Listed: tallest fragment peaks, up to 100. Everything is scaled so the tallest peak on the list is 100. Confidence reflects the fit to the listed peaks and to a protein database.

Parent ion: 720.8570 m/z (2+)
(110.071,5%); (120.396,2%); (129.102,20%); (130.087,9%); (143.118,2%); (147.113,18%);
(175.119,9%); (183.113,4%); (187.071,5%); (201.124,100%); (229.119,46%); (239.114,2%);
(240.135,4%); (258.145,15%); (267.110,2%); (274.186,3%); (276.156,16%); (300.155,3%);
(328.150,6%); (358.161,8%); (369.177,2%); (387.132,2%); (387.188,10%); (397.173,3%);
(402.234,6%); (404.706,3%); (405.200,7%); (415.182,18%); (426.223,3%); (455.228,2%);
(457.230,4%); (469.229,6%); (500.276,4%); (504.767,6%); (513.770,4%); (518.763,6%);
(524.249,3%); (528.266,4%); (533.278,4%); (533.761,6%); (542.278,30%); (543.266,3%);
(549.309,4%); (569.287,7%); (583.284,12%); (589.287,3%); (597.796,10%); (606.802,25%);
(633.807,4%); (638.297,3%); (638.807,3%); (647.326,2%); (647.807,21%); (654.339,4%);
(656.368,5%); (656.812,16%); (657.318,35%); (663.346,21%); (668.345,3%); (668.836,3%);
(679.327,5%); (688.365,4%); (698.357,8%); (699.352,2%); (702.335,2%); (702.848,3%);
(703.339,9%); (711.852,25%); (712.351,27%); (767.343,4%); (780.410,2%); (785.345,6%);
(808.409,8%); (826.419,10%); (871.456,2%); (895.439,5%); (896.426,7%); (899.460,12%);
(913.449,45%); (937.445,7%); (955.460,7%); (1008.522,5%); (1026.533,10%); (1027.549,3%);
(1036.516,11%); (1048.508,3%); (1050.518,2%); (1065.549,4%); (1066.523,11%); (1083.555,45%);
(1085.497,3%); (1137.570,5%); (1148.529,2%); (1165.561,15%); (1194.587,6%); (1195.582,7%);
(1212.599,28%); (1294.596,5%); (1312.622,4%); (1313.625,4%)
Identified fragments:
m/z 147.113: y1
m/z 276.156: y2
m/z 405.200: y3
m/z 698.357: y5
m/z 826.419: y6
m/z 913.449: y7
m/z 457.230: y7^2
m/z 1026.533: y8
m/z 513.770: y8^2
m/z 1083.555: y9
m/z 542.278: y9^2
m/z 1212.599: y10
m/z 606.802: y10^2
m/z 663.346: y11^2
m/z 229.119: b2
m/z 358.161: b3
m/z 415.182: b4
m/z 528.266: b5
m/z 899.460: b8
m/z 1036.516: b9
m/z 518.763: b9^2
m/z 1165.561: b10
m/z 583.284: b10^2
m/z 1294.596: b11
m/z 647.807: b11^2
m/z 129.102: y1-H2O
m/z 130.087: y1-NH3
m/z 258.145: y2-H2O
m/z 387.188: y3-H2O
m/z 524.249: y4-H2O
m/z 808.409: y6-H2O
m/z 404.706: y6-H2O^2
m/z 895.439: y7-H2O
m/z 896.426: y7-NH3
m/z 1008.522: y8-H2O
m/z 504.767: y8-H2O^2
m/z 1065.549: y9-H2O
m/z 1066.523: y9-NH3
m/z 533.278: y9-H2O^2
m/z 1194.587: y10-H2O
m/z 1195.582: y10-NH3
m/z 597.796: y10-H2O^2
m/z 654.339: y11-H2O^2
m/z 397.173: b4-H2O
m/z 1148.529: b10-NH3
m/z 201.124: a2
m/z 500.276: a5
m/z 1137.570: a10
m/z 711.852: precursor-H2O^2
m/z 712.351: precursor-NH3^2
m/z 187.071: EG internal
m/z 239.114: HE-CO internal
m/z 267.110: HE internal
m/z 300.155: LEG internal
m/z 110.071: imm H
Possible sequences:
* DLEGLSQRHEEK - very high
Elemental formula: C59H97N19O23
Precursor error: -0.7 ppm
Share of listed intensity explained: 77%
Bond coverage: 11 of 11
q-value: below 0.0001
Source protein: Myosin-9 (MYH9, P35579)
Residues: 1393-1404
Protein's organism: Homo sapiens
Residues whose order the peaks leave open: none

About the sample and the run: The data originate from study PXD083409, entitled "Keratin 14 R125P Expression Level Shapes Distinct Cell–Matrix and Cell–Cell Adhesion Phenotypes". The specimen is from Homo sapiens. Recorded for this sample: material: integrin adhesion complexes from keratinocytes; time: 72 h culture; extract: DTBP-crosslinked integrin adhesion complex isolation, in-gel trypsin digestion. Digestion enzyme: trypsin. For these measurements the instrument was Q Exactive HF.